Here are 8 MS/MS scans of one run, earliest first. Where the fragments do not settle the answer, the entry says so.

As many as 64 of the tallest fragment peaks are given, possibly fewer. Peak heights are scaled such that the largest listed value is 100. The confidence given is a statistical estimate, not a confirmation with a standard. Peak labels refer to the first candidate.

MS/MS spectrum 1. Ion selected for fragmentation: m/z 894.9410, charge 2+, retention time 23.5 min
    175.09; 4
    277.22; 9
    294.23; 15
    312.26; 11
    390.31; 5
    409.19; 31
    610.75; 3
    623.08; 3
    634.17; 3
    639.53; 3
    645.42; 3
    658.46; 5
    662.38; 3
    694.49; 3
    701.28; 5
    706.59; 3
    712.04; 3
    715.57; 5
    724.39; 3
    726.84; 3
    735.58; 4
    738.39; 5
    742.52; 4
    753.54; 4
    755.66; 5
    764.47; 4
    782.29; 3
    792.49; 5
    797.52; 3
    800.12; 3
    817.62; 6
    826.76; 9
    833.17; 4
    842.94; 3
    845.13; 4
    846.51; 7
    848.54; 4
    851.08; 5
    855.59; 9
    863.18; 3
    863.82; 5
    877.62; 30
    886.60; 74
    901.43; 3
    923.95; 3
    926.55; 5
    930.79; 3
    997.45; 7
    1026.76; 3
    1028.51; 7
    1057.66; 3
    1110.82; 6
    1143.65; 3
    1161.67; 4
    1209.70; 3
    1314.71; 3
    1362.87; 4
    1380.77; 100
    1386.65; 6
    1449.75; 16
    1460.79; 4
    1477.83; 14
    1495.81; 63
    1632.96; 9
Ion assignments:
* 175.09 = y1 +R
* 926.55 = y9
* 997.45 = y10 +A
* 1110.82 = y11 +I
* 1209.70 = y12 +V
* 1380.77 = y14 +GN
* 1495.81 = y15 +N(deam)
* 826.76 = y16(2+) +R
* 294.23 = b2 +HR
* 409.19 = b3 +N(deam)
* 792.49 = b7
* 1362.87 = y14-H2O
* 1477.83 = y15-H2O
* 277.22 = b2-NH3
* 846.51 = b8-NH3
Top candidate: HRN(deam)GNVIATAGQGYSSR
How sure: 99%
Alternative assignments: n/a
Matched intensity: 47%
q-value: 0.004

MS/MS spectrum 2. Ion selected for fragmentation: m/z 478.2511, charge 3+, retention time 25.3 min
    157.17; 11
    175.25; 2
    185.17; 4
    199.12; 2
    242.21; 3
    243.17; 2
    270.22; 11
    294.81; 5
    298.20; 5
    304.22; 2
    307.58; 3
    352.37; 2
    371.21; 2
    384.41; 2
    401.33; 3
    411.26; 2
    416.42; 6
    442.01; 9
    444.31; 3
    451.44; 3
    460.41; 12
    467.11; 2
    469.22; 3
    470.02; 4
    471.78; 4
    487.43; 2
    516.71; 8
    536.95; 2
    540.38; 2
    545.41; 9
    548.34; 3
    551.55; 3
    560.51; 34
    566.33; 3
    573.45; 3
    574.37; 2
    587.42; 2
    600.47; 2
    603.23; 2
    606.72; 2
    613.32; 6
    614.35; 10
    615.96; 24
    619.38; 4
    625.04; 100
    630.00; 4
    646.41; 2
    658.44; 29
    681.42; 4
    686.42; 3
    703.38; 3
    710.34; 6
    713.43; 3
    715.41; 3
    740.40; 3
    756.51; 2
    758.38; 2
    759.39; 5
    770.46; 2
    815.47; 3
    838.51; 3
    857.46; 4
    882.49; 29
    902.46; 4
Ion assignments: nothing assigned
Top candidate: not identified

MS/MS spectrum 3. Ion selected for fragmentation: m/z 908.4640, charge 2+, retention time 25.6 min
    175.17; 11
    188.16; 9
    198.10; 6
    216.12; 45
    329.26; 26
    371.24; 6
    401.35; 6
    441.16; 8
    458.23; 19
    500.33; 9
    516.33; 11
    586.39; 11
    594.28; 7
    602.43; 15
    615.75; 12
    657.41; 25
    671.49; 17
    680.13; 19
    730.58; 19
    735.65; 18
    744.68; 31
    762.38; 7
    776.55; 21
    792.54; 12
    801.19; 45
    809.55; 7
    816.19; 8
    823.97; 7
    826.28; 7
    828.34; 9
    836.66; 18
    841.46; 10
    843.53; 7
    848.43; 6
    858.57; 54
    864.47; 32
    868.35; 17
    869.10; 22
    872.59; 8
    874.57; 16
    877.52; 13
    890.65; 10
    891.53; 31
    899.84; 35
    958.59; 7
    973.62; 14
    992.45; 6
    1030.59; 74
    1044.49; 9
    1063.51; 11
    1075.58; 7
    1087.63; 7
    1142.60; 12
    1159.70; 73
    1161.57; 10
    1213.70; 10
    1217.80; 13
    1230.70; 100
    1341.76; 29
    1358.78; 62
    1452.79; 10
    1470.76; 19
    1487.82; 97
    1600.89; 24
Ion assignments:
* 175.17 = y1 +R
* 401.35 = y3 +II
* 602.43 = y5 +SN
* 730.58 = y6 +Q
* 858.57 = y7 +K
* 973.62 = y8 +D
* 1030.59 = y9 +G
* 1159.70 = y10 +E
* 1230.70 = y11 +A
* 1358.78 = y12 +Q
* 680.13 = y12(2+)
* 1487.82 = y13 +E
* 744.68 = y13(2+)
* 1600.89 = y14 +I
* 801.19 = y14(2+)
* 836.66 = y15(2+) +A
* 216.12 = b2 +(cam)-SA
* 329.26 = b3 +I
* 458.23 = b4 +E
* 586.39 = b5 +Q
* 657.41 = b6 +A
* 843.53 = b8 +EG
* 958.59 = b9 +D
* 841.46 = y7-NH3
* 1142.60 = y10-NH3
* 1213.70 = y11-NH3
* 1341.76 = y12-NH3
* 1470.76 = y13-NH3
* 735.65 = y13-H2O(2+)
* 198.10 = b2-H2O
* 441.16 = b4-NH3
* 826.28 = b8-NH3
* 188.16 = a2
* 899.84 = precursor-H2O(2+)
Top candidate: (cam)-SAIEQAEGDKQSNIIR
How sure: 65%
Alternative assignments: n/a

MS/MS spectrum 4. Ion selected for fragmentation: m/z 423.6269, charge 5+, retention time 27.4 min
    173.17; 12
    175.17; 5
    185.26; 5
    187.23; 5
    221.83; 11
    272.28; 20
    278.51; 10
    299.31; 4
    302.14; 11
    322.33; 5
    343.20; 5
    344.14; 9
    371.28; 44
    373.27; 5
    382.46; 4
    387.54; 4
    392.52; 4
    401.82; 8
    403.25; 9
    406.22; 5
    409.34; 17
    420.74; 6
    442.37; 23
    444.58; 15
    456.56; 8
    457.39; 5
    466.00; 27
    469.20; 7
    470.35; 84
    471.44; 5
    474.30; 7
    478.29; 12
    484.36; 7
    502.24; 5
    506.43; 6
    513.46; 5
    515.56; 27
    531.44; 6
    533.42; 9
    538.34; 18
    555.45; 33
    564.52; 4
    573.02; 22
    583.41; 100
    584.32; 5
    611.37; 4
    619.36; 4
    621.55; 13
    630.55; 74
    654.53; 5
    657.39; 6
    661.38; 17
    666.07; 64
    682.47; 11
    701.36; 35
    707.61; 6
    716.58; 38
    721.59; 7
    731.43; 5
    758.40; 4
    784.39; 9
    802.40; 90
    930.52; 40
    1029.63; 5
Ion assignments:
* 175.17 = y1 +R
* 272.28 = y2 +P
* 409.34 = y3 +H
* 538.34 = y4 +E
* 701.36 = y5 +Y
* 802.40 = y6 +T
* 401.82 = y6(2+)
* 930.52 = y7 +K
* 1029.63 = y8 +V
* 515.56 = y8(2+)
* 573.02 = y9(2+) +D
* 630.55 = y10(2+) +D
* 666.07 = y11(2+) +A
* 444.58 = y11(3+)
* 716.58 = y12(2+) +T
* 478.29 = y12(3+)
* 371.28 = b3 +VRD
* 470.35 = b4 +V
* 583.41 = b5 +L
* 682.47 = b6 +V
* 784.39 = y6-H2O
* 621.55 = y10-H2O(2+)
* 343.20 = a3
* 442.37 = a4
* 555.45 = a5
* 654.53 = a6
* 471.44 = b4 iso1
* 584.32 = b5 iso1
Top candidate: VRDVLVTADDVKTYEHPR at M+1
How sure: 99%
Alternative assignments: n/a
Matched intensity: 76%
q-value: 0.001

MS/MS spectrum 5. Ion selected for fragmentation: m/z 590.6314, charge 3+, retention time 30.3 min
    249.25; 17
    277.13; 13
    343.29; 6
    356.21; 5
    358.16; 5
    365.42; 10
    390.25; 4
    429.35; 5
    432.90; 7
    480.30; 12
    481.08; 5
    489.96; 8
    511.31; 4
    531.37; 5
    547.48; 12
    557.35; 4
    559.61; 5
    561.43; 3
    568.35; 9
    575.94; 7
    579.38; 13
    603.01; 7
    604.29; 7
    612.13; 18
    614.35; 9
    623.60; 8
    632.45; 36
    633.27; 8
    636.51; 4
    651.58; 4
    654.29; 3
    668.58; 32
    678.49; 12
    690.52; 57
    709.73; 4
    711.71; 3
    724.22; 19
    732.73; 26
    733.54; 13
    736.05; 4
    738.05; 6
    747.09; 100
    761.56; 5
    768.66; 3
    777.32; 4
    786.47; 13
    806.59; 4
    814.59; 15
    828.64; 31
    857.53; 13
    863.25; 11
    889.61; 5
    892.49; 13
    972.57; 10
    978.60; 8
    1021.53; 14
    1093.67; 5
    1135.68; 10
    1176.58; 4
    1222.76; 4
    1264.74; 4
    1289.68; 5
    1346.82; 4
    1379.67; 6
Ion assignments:
* 786.47 = y7
* 857.53 = y8 +A
* 429.35 = y8(2+)
* 972.57 = y9 +D
* 1135.68 = y10 +Y
* 568.35 = y10(2+)
* 1264.74 = y11 +E
* 632.45 = y11(2+)
* 1379.67 = y12 +D
* 690.52 = y12(2+)
* 747.09 = y13(2+) +L
* 828.64 = y14(2+) +Y
* 277.13 = b2 +LY
* 390.25 = b3 +L
* 249.25 = a2
Top candidate: LYLDEYDAPRESLGK at M+1
How sure: 99%
Alternative assignments: n/a
Matched intensity: 45%
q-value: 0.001

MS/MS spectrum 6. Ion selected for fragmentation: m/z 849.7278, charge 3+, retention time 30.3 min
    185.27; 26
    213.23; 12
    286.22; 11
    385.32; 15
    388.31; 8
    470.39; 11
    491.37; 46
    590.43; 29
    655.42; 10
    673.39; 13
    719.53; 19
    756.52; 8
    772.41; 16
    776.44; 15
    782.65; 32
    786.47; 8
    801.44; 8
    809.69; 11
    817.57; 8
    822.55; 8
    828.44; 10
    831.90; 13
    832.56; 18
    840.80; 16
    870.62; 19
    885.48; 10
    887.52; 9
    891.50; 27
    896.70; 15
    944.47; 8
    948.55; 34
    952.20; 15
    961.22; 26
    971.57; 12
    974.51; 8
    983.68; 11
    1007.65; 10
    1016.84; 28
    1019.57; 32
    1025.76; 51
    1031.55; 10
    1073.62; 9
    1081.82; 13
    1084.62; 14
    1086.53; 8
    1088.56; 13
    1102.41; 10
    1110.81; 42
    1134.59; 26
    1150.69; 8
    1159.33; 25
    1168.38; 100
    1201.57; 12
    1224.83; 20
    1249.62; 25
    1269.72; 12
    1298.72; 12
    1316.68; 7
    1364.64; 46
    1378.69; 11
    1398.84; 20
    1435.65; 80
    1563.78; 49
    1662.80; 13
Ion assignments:
* 491.37 = y5
* 590.43 = y6 +V
* 776.44 = y7 +E(cam)
* 891.50 = y8 +D
* 948.55 = y9 +G
* 1019.57 = y10 +A
* 1134.59 = y11 +D
* 1249.62 = y12 +D
* 1364.64 = y13 +D
* 1435.65 = y14 +A
* 1563.78 = y15 +K
* 782.65 = y15(2+)
* 1662.80 = y16 +V
* 831.90 = y16(2+)
* 896.70 = y17(2+) +E
* 961.22 = y18(2+) +E
* 1025.76 = y19(2+) +E
* 1110.81 = y21(2+) +GI
* 1168.38 = y22(2+) +D
* 1224.83 = y23(2+) +L
* 213.23 = b2 +VL
* 385.32 = b4 +DG
* 756.52 = b7 +IEE
* 885.48 = b8 +E
* 1298.72 = b12
* 887.52 = y17-H2O(2+)
* 952.20 = y18-H2O(2+)
* 185.27 = a2
* 470.39 = a5
Top candidate: VLDGIEEEVKADDDAGDE(cam)VGTTGR
How sure: 50%
Alternative assignments: VLDGIEEEVKADDDAGD(cam)EVGTTGR (prob. 40%)
Same sequence; the site is what is uncertain.

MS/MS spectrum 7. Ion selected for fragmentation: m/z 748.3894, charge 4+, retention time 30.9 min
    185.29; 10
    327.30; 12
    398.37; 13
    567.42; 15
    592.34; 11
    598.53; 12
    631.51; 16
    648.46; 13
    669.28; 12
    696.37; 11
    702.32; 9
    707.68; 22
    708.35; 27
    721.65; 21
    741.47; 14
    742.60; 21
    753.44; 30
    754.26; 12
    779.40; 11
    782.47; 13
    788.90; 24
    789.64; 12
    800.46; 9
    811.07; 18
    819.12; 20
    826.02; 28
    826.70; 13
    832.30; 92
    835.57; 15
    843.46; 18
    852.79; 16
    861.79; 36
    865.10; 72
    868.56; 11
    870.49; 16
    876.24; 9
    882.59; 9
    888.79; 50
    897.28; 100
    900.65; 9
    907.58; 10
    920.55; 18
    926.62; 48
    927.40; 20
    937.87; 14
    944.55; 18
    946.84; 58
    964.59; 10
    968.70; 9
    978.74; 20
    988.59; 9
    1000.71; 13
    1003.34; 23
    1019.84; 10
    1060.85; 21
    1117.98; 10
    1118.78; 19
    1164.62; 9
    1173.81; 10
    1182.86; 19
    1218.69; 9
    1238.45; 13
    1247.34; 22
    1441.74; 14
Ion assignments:
* 964.59 = y8
* 753.44 = y13(2+)
* 811.07 = y14(2+) +D
* 861.79 = y15(2+) +T
* 897.28 = y16(2+) +A
* 946.84 = y17(2+) +V
* 631.51 = y17(3+)
* 1003.34 = y18(2+) +L
* 669.28 = y18(3+)
* 1060.85 = y19(2+) +D
* 707.68 = y19(3+)
* 1117.98 = y20(2+) +D
* 1182.86 = y21(2+) +E
* 788.90 = y21(3+)
* 1247.34 = y22(2+) +E
* 865.10 = y23(3+) +V
* 888.79 = y24(3+) +A
* 327.30 = b3 +VLN
* 398.37 = b4 +A
* 870.49 = b8
* 185.29 = a2
* 926.62 = y25(3+) or b18-H2O(2+)
Top candidate: VLNAVEEDDLVATDQSGIRVNPPERPR at M+1
How sure: 99%
Alternative assignments: n/a
Matched intensity: 49%
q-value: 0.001

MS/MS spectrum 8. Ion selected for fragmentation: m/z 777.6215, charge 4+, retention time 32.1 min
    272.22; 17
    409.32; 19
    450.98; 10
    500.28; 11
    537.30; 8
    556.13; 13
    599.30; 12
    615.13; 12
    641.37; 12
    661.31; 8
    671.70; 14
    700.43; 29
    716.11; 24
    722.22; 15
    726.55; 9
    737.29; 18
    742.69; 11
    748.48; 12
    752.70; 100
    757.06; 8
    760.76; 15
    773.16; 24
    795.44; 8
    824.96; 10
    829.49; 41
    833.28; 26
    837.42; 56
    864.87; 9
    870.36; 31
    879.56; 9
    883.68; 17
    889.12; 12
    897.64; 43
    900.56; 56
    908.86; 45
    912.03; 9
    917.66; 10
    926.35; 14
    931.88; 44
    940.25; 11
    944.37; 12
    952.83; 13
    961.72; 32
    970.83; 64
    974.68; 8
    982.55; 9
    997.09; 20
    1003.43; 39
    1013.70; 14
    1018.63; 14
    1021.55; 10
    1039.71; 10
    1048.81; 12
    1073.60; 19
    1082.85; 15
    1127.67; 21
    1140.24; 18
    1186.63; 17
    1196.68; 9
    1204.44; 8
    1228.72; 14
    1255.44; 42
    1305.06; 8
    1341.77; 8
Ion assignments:
* 272.22 = y2 +PR
* 409.32 = y3 +H
* 700.43 = y5 +YK
* 829.49 = y6 +E
* 900.56 = y7 +A
* 450.98 = y7(2+)
* 1013.70 = y8 +L
* 1127.67 = y9 +N
* 1228.72 = y10 +T
* 615.13 = y10(2+)
* 1341.77 = y11 +L
* 833.28 = y13(2+) +YC(cam)
* 897.64 = y14(2+) +Q(deam)
* 961.72 = y15(2+) +K
* 1082.85 = y17(2+) +EI
* 970.83 = y24(3+)
* 944.37 = b9
* 1186.63 = b11 +EI
* 1140.24 = b20(2+)
* 1204.44 = b21(2+) +E
* 722.22 = y17(3+) or b13(2+)
* 926.35 = b9-H2O or y23-H2O(3+)
* 1073.60 = b10 or y17-H2O(2+)
* 773.16 = precursor-H2O(4+)
Top candidate: TPDGDVTEEEIKQ(deam)YC(cam)LTNLAEYKHPR
How sure: 80%
Alternative assignments: TPDGDVTEEEIKQYC(cam)LTN(deam)LAEYKHPR (prob. 15%)
Same sequence; the site is what is uncertain.

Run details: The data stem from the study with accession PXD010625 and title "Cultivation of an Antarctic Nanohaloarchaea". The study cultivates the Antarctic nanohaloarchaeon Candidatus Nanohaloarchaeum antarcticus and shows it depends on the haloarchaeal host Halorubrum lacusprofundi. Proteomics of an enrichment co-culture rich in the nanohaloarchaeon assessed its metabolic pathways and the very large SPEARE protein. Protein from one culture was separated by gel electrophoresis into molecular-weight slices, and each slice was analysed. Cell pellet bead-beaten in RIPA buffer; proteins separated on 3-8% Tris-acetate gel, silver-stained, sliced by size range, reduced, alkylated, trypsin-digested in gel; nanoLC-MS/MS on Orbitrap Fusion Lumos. Recorded for this sample: run type: fraction series; organism: Candidatus Nanohaloarchaeum antarcticus with Halorubrum lacusprofundi (enrichment co-culture); material: cells (whole cell protein extract); extract: SDS-PAGE gel slice, in-gel trypsin digest; fraction: gel slice 52-95 kDa. The proteins had been digested by trypsin. MS/MS acquired on Orbitrap Fusion Lumos. Low-resolution MS/MS; allow 0.5 m/z on fragment masses.